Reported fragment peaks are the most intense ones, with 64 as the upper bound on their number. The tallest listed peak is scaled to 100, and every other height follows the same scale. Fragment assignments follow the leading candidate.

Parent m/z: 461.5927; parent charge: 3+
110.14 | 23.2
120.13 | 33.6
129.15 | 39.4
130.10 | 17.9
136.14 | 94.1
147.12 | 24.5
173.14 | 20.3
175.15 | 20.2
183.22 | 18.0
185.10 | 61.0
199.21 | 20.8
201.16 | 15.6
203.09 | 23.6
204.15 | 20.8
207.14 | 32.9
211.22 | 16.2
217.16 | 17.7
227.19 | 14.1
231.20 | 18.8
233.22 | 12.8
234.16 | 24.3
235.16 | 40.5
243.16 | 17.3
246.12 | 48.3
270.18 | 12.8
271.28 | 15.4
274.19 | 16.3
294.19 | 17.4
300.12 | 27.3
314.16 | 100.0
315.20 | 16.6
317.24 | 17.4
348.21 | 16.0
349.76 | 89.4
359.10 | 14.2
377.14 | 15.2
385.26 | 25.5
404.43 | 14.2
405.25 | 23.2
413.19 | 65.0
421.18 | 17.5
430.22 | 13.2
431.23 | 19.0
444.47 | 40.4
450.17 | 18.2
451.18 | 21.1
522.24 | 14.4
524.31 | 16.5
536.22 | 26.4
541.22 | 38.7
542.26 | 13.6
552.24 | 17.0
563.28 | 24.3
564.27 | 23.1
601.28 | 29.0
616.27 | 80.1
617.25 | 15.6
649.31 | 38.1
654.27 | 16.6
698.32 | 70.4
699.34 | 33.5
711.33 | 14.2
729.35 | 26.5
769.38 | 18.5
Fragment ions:
- 147.12: y1
- 204.15: y2
- 317.24: y3
- 616.27: y6
- 729.35: y7
- 185.10: b2
- 314.16: b3
- 413.19: b4
- 541.22: b5
- 654.27: b6
- 129.15: y1-H2O
- 617.25: y6 13C
Putative IDs:
#1 (+26)-TGEVQLLGNQIGK	0.90
Mods: an acetaldehyde adduct on the N-terminus | Monoisotopic mass: 1381.7565 Da | Intensity explained: 28% | Bonds covered: 9 of 12 | Species: Salmonella phage

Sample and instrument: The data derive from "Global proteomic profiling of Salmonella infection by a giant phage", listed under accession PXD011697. This sample is of Salmonella phage SPN3US origin. Recorded for this sample: material: cells; medium: M9CA medium with glucose. Digestion of the proteins employed trypsin. What were the spectra measured on? Orbitrap Fusion Lumos. The fragment scans are low resolution (about ±0.5 m/z).